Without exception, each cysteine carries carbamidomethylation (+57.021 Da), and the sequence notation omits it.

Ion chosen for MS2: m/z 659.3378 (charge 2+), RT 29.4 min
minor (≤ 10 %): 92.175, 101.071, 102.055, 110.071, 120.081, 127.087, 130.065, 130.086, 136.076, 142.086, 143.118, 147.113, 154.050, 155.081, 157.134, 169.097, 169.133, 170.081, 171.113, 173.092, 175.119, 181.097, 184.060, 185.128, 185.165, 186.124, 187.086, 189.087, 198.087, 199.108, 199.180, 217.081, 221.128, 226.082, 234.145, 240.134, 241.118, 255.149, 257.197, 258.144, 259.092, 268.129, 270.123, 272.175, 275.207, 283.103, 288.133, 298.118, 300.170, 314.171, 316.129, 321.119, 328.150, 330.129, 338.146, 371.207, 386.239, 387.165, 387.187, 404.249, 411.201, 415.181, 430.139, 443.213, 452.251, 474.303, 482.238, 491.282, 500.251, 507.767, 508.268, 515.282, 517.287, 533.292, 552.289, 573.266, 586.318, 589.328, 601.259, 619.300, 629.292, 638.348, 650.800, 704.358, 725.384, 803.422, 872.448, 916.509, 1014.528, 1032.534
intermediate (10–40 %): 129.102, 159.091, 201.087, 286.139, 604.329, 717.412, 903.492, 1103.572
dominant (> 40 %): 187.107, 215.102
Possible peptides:
1) DVAEWLAEEKK (0.99)
Chemical formula: C59H92N14O20; Mass error: -0.1 ppm; Explained intensity: 78%; Bonds covered: 9 of 10; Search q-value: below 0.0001; Protein match: Delta-aminolevulinic acid dehydratase (hemB, B6EHB2); Protein's organism: Aliivibrio salmonicida
Marked peaks:
102.055: imm(E)
129.102: y1-H2O
130.086: y1-NH3
143.118: internal VA-CO
147.113: y1
157.134: internal LA-CO
159.091: imm(W)
171.113: internal VA
173.092: internal AE-CO
185.128: internal LA
187.107: a2
201.087: internal AE
215.102: b2
257.197: y2-H2O
258.144: a3
259.092: internal EE
268.129: b3-H2O
272.175: internal WL-CO
275.207: y2
286.139: b3
288.133: internal EW-CO
298.118: internal EW-H2O
300.170: internal WL
314.171: internal LAE
316.129: internal EW
330.129: internal AEE
371.207: internal WLA
386.239: y3-H2O
387.165: internal AEW
387.187: a4
404.249: y3
415.181: b4
443.213: internal LAEE
452.251: y7++
500.251: internal AEWL
507.767: y8-H2O++
515.282: y4-H2O
533.292: y4
552.289: y9++
573.266: a5
586.318: y5-H2O
601.259: b5
604.329: y5
717.412: y6
903.492: y7
1014.528: y8-H2O
1032.534: y8
1103.572: y9
Likely also present: SEFKDKNVLLVDDSIVR [z=3] - y1 175.119, b2 217.081, y4 474.303, y5 589.328, y6 704.358, y7 803.422, y8 916.509

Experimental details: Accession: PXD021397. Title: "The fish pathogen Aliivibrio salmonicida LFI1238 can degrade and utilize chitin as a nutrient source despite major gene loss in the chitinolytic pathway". Species of origin: Aliivibrio salmonicida LFI1238. Protease for the digest: trypsin. Precursors were fragmented using HCD; instrument: Q Exactive.